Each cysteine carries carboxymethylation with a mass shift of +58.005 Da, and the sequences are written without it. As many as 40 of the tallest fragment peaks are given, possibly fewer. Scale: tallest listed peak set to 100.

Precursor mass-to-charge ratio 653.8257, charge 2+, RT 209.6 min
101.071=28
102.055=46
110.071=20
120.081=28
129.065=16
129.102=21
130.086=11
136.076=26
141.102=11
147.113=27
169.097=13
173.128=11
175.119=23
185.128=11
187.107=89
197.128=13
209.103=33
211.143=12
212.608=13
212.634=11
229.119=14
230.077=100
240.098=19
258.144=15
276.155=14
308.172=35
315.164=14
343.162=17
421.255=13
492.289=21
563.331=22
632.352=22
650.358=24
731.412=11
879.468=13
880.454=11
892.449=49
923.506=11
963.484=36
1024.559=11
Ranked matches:
  TLEANEM[+15.9949]LLEK (confidence 90%)
Elemental formula: C55H95N13O21S | Precursor mass error: -9.0 ppm | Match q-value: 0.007 | Protein: Phosphodiesterase 4D interacting protein (PDE4DIP, F7C1B3) | Residues: 629-639 | Residues whose order the peaks leave open: T1-E3, N5-L9
Peak labels: y1 = 147.113, y2 = 276.155, y7 = 892.449, y8 = 963.484, y1-H2O = 129.102, y1-NH3 = 130.086, y2-H2O = 258.144, b2-H2O = 197.128, E immonium = 102.055
Likely interfering peptide: AHVLAASVEQATENFLEK, charge 3, m/z 653.01; its peaks: b2 = 209.103, b3 = 308.172, b4 = 421.255, b5 = 492.289, b6 = 563.331, b7 = 650.358

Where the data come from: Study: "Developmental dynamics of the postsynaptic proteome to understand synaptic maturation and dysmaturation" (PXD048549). Species in the dataset: Callithrix jacchus and Mus musculus. Recorded for this sample: health: normal; time: adult; extract: postsynaptic density fraction. The proteins were cleaved with trypsin. For these measurements the instrument was Q Exactive HF-X and fragmentation was done by HCD.